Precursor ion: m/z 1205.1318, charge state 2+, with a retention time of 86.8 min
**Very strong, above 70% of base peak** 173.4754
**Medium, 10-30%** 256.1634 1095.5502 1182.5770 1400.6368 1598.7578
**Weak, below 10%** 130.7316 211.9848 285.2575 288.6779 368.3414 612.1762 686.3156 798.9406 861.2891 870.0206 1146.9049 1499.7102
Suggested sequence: IAALQSAGVVVSMSPAQLGSTMYK
Posterior probability: 90%
Modified residues: none
Error: +1.9 ppm
Backbone bonds with an ion: 7 of 23
Organism: Labeo rohita
Order not fixed by the main ion series: I1-A3, L4-V9, S12-M13, P15-L18, G19-K24
Identified fragments:
256.1634 → b3
686.3156 → y6
1095.5502 → y10
1182.5770 → y11
1400.6368 → y13
1499.7102 → y14
1598.7578 → y15

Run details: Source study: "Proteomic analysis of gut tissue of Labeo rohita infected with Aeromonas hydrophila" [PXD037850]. Organism of origin: Labeo rohita. Protein cleavage by trypsin. MS2 spectra: HCD, acquired on Orbitrap Fusion.